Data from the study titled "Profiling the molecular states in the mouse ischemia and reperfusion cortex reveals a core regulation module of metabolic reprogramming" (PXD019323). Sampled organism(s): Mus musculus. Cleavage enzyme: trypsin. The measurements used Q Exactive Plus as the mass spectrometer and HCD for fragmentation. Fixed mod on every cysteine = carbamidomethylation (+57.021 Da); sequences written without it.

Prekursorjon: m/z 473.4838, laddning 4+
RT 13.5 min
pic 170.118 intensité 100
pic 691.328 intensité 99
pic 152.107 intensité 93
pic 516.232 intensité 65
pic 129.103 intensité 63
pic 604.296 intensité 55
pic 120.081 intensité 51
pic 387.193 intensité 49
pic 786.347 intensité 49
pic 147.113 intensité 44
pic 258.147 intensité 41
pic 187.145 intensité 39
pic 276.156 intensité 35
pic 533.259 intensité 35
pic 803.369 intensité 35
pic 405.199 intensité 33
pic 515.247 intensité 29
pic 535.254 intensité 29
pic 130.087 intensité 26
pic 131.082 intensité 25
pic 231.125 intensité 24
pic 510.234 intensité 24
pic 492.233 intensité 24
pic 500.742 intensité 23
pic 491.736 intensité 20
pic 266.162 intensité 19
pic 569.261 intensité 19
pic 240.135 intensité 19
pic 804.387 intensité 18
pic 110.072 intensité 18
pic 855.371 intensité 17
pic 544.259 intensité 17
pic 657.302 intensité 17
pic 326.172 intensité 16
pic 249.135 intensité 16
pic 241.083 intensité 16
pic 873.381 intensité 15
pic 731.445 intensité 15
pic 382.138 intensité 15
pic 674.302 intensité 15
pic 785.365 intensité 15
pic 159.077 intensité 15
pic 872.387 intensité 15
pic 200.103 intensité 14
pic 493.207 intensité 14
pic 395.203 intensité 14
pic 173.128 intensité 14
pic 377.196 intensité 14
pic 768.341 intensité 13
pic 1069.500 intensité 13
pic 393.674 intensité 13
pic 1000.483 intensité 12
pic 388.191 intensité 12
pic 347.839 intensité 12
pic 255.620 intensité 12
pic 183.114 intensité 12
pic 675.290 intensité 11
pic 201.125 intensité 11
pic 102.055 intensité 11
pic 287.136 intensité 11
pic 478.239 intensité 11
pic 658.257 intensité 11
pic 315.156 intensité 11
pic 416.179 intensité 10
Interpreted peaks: 147.113 -> y1, 276.156 -> y2, 405.199 -> y3, 533.259 -> y4, 604.296 -> y5, 691.328 -> y6, 266.162 -> b2, 395.203 -> b3, 510.234 -> b4, 255.620 -> b4^2, 657.302 -> b5, 786.347 -> b6, 393.674 -> b6^2, 1000.483 -> b7, 500.742 -> b7^2, 544.259 -> b8^2, 129.103 -> y1-H2O, 130.087 -> y1-NH3, 258.147 -> y2-H2O, 387.193 -> y3-H2O, 515.247 -> y4-H2O, 516.232 -> y4-NH3, 674.302 -> y6-NH3, 249.135 -> b2-NH3, 377.196 -> b3-H2O, 493.207 -> b4-NH3, 768.341 -> b6-H2O, 491.736 -> b7-H2O^2, 492.233 -> b7-NH3^2, 1069.500 -> b8-H2O, 535.254 -> b8-H2O^2, 131.082 -> internal SA-CO, 159.077 -> internal SA, 173.128 -> internal SL-CO, 183.114 -> internal SL-H2O, 200.103 -> internal AQ, 201.125 -> internal SL, 287.136 -> internal SAQ, 382.138 -> internal HED, 416.179 -> internal SAQE, 102.055 -> immonium E, 110.072 -> immonium H, 120.081 -> immonium F
Top candidate: KHEDFEK(+86.04)SLSAQEEK
Estimated probability: 90%
Also possible: none
PTMs: hydroxyisobutyrylation on K7
Matched intensity: 68%
Bond coverage: 13 of 14
From protein: Spectrin alpha chain, non-erythrocytic 1 (Sptan1, P16546)
Residues: 508-522
Measured neutral mass: 1889.906 Da
Residues whose order the peaks leave open: K1-H2